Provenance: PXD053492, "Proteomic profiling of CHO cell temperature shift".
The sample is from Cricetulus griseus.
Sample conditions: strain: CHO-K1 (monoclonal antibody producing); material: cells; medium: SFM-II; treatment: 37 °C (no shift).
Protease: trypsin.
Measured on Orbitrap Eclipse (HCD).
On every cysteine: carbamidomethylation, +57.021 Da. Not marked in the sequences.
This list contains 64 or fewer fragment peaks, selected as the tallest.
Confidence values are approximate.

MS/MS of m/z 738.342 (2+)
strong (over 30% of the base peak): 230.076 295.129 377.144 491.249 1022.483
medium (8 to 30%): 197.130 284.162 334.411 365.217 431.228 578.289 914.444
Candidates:
1) DNFFQVFSPVFE 90%
Chemical formula: C72H94N14O20; Measured neutral mass: 1474.669 Da; Cleavage: one end was not made by the enzyme; Order not fixed by the main ion series: D1-N2, F4-S8, P9-V10, F11-E12
Assigned peaks:
ion	m/z
int(PV)	197.130
b2+	230.076
int(SPV)	284.162
y2+	295.129
b3+	377.144
int(VFSP)	431.228
y4+	491.249